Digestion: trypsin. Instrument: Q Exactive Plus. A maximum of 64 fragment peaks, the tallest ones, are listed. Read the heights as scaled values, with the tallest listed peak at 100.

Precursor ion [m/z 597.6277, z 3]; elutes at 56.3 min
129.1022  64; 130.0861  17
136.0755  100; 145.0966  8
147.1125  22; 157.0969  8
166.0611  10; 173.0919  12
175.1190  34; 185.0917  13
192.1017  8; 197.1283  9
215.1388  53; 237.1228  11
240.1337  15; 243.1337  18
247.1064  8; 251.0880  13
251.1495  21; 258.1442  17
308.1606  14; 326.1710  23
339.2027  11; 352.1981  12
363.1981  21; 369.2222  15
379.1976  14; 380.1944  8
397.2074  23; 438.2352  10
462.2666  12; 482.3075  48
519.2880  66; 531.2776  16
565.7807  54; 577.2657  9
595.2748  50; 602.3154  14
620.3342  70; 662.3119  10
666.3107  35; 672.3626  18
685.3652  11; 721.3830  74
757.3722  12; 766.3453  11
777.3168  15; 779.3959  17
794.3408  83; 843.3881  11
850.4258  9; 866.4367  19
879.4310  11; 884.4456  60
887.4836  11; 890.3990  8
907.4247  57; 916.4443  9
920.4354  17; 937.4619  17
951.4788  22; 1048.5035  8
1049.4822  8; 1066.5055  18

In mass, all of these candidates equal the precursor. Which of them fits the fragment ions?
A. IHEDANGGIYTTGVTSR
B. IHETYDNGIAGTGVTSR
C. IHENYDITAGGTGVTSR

(A)
Count the b and y ions that match: 11 for A, 7 for B and 7 for C.

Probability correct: 0.99
What each peak is: 175.1190 = y1+, 363.1981 = y3+, 462.2666 = y4+, 519.2880 = y5+, 620.3342 = y6+, 721.3830 = y7+, 884.4456 = y8+, 251.1495 = b2+, 380.1944 = b3+, 794.3408 = b8+, 907.4247 = b9+, 866.4367 = y8-H2O+, 777.3168 = b8-NH3+, 890.3990 = b9-NH3+, 577.2657 = b11-H2O++, 352.1981 = a3+, 766.3453 = a8+, 879.4310 = a9+, 129.1022 = int GV-CO, 157.0969 = int GV, 240.1337 = int TGV-H2O, 258.1442 = int TGV, 136.0755 = immonium Y